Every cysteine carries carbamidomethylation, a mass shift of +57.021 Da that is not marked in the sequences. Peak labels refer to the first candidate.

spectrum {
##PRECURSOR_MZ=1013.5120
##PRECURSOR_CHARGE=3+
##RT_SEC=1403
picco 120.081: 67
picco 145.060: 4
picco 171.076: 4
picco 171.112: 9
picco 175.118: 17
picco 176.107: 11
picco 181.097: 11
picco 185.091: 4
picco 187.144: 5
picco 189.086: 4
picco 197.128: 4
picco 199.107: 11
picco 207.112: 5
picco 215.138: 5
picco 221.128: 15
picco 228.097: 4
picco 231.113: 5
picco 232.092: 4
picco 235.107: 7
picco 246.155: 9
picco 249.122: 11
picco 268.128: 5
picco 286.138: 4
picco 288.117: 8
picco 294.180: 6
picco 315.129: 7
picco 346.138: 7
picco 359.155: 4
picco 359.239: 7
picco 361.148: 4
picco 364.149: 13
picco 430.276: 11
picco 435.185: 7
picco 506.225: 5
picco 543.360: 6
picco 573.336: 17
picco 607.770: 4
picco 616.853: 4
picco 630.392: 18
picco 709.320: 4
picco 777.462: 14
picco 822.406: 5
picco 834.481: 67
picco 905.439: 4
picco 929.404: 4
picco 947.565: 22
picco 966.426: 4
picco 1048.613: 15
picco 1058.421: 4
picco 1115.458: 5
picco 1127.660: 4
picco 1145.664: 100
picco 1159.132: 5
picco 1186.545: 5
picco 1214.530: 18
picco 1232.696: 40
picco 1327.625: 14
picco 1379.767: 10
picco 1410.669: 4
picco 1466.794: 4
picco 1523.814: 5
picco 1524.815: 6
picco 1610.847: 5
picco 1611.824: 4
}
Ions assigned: {"imm F": 120.081, "internal-SG": 145.060, "internal-TS-H2O": 171.076, "internal-LG": 171.112, "y1": 175.118, "internal-PT-H2O": 181.097, "internal-SP": 185.091, "internal-IT-CO": 187.144, "internal-TS": 189.086, "internal-IT-H2O": 197.128, "internal-PT": 199.107, "internal-SF-CO": 207.112, "internal-IT": 215.138, "a2": 221.128, "b2-H2O": 231.113, "internal-SGS": 232.092, "internal-SF": 235.107, "y2": 246.155, "b2": 249.122, "internal-EGV-H2O": 268.128, "internal-EGV": 286.138, "internal-TDA": 288.117, "internal-DAAG": 315.129, "b3-H2O": 346.138, "internal-TDAA": 359.155, "y3": 359.239, "b3": 364.149, "y4": 430.276, "b4": 435.185, "b5": 506.225, "y5": 543.360, "y11++": 573.336, "b12++": 607.770, "y12++": 616.853, "y6": 630.392, "y7": 777.462, "y8": 834.481, "b9": 929.404, "y9": 947.565, "y10": 1048.613, "y11-H2O": 1127.660, "y11": 1145.664, "a12": 1186.545, "b12": 1214.530, "y12": 1232.696, "b13": 1327.625, "y13": 1379.767, "b14-H2O": 1410.669, "y14": 1466.794, "y15": 1523.814, "y15 isotope": 1524.815, "y16": 1610.847}
Top hit: FTDAAGQTHEGVITSGSFSPTLGFSIALAR (prob. 99%)
Chemical formula: C135H208N36O44; Mass error: -0.1 ppm; Bonds covered: 23 of 29; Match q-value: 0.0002; Neutral mass: 3037.514 Da

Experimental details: The proteins had been digested by trypsin. The instrument was Q Exactive HF, and the fragmentation method was HCD.